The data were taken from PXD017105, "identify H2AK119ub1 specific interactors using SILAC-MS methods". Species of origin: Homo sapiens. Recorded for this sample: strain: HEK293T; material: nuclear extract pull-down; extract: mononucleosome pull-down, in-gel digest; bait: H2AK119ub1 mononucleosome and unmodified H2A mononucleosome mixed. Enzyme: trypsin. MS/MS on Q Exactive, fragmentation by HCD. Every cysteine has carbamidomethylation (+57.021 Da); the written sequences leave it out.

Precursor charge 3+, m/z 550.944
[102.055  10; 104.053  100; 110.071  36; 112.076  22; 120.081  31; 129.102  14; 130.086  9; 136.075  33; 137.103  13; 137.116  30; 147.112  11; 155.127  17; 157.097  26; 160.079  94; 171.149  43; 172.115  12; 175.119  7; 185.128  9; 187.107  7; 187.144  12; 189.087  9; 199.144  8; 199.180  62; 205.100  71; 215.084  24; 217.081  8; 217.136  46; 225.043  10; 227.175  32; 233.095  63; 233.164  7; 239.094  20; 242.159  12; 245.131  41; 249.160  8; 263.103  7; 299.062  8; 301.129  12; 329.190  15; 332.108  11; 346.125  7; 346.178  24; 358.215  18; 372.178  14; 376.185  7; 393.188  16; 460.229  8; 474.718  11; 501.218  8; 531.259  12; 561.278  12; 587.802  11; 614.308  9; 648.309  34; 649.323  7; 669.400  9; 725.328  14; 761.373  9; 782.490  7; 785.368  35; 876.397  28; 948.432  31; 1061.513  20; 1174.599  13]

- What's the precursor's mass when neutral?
  1649.810 Da, i.e. (m/z − 1.00728) × 3.

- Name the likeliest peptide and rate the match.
  MTMLLLYHSTMSSK[+8.0142]
Confidence: 0.99
Alternative assignments: none

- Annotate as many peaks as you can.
  104.053 M immonium | 110.071 H immonium | 136.075 Y immonium | 137.116 y1-H2O | 155.127 y1 | 189.087 int(ST) | 199.180 int(LL-CO) | 205.100 a2 | 215.084 b2-H2O | 217.136 int(ML-CO) | 227.175 int(LL) | 233.095 b2 | 242.159 y2 | 245.131 int(ML) | 301.129 int(YH) | 329.190 y3 | 346.125 b3-H2O | 346.178 int(TML) | 358.215 int(MLL) | 393.188 y7²⁺ | 460.229 y4 | 474.718 y8²⁺ | 531.259 y9²⁺ | 561.278 y5 | 587.802 y10²⁺ | 648.309 y6 | 785.368 y7 | 948.432 y8 | 1061.513 y9 | 1174.599 y10

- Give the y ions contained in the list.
  y1, y2, y3, y4, y5, y6, y7, y8, y9 and y10.

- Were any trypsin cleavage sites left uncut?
  No, none.

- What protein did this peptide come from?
  Nuclear mitotic apparatus protein 1 (NUMA1, Q14980), residues 98 to 111.